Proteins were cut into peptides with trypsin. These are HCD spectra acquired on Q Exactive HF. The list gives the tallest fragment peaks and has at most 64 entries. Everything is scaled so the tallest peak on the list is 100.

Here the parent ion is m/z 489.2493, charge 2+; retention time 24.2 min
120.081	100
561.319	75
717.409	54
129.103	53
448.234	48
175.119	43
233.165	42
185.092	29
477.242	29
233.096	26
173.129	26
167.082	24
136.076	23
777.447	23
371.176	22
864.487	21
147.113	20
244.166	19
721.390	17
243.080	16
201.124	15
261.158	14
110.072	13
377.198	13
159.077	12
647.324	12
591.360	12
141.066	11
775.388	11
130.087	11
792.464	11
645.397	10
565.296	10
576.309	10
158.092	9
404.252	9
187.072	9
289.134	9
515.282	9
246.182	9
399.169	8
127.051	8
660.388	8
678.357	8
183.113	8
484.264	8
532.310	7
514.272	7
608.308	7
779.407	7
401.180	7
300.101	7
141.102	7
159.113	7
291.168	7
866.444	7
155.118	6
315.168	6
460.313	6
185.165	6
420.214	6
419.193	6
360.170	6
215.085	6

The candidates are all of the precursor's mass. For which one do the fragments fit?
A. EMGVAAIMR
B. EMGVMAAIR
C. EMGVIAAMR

C
Matched fragment ions of the b and y series: 4 for A, 4 for B and 6 for C.

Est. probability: 99%
Explained peaks: 158.092: y1-17, 175.119: y1, 233.096: a2, 243.080: b2-18, 289.134: y2-17, 300.101: b3-18, 360.170: y3-17, 377.198: y3, 399.169: b4-18, 448.234: y4, 561.319: y5, 660.388: y6, 717.409: y7
Probable co-eluting peptide: GEFLQLGSK (2+), giving 147.113: y1, 187.072: b2, 291.168: y3, 404.252: y4, 532.310: y5, 645.397: y6, 792.464: y7